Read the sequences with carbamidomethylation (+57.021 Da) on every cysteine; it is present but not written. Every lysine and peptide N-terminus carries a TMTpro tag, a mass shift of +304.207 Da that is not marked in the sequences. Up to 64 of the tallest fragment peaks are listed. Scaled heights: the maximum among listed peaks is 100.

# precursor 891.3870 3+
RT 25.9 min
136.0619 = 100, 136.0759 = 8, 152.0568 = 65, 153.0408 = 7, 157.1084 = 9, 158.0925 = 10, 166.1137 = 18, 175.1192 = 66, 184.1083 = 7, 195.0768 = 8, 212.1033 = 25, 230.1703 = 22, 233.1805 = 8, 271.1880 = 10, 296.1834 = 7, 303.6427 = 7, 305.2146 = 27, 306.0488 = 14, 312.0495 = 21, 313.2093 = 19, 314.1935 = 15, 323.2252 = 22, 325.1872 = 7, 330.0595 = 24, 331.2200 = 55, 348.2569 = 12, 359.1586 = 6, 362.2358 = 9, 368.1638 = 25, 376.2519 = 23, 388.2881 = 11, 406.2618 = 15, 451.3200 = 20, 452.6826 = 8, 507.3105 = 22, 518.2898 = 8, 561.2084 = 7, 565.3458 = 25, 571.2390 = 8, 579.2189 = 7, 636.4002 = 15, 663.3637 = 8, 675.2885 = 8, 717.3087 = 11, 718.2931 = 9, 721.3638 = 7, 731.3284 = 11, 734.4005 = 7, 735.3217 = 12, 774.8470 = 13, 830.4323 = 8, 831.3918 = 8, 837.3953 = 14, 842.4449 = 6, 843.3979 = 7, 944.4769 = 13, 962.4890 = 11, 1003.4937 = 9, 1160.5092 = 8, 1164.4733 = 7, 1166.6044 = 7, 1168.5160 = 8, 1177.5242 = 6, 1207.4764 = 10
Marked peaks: y1 +R = 175.12, y2 +R = 331.22, y2^2 = 166.11, y4^2 +CD = 303.64, y5 +E = 735.32, y5^2 = 368.16, y8^2 +YQD = 571.24, b1 +T = 406.26, b2 +T = 507.31, y1-18 = 157.11, y1-17 = 158.09, y2-18 = 313.21, y2-17 = 314.19, y5-18 = 717.31, y5-17 = 718.29, y5-18^2 = 359.16, b4-98 = 663.36, b5-98 = 734.40, b7-98 = 962.49, internal PNL = 325.19, internal ECDR = 561.21, imm Y = 136.08, cleaved tag = 305.21
Assignment: TTS(ph)SANNPNLM(ox)YQDECDRR
How sure: low
Could also be: TTSS(ph)ANNPNLM(ox)YQDECDRR, low
The site of the modification is ambiguous.

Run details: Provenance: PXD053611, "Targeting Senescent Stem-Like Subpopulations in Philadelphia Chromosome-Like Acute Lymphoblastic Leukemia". The sample under study is from Mus musculus. Sample details: run type: fraction series; material: leukemia cells from xenograft; health: CRLF2-rearranged Ph-like B-cell acute lymphoblastic leukemia; treatment: ruxolitinib in vivo; extract: TiO2 phosphopeptide enrichment; mixed channels: ruxolitinib 0, 3, 7, 28, 56 days in two xenograft models; fraction: 10. Proteins were proteolysed with trypsin. Fragmentation: HCD; instrument: Q Exactive HF.